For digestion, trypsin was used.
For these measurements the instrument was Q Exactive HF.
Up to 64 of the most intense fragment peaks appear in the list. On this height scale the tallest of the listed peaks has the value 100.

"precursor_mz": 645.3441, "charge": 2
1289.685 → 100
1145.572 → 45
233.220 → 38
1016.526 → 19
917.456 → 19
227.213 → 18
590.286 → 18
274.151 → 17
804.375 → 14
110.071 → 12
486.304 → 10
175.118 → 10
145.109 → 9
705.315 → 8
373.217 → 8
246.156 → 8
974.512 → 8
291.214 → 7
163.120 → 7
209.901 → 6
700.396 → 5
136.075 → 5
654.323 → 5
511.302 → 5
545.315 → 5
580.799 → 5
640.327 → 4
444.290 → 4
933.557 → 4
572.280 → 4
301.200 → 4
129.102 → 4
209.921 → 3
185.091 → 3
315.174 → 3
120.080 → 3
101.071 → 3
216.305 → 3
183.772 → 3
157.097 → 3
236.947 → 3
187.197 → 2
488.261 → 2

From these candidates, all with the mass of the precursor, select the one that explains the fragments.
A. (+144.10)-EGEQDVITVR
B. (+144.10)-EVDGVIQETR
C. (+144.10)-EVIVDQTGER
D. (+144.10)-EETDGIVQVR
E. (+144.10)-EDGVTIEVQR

C fits best.

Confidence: very strong
Annotation: y(1) 175.12, y(5) 590.29, y(6) 705.32, y(7) 804.38, y(8) 917.46, y(9) 1016.53, b(1) 274.15, b(2) 373.22, b(3) 486.30, b(5) 700.40, y(5)-H2O 572.28, a(1) 246.16, imm. Q 101.07, cleaved tag 145.11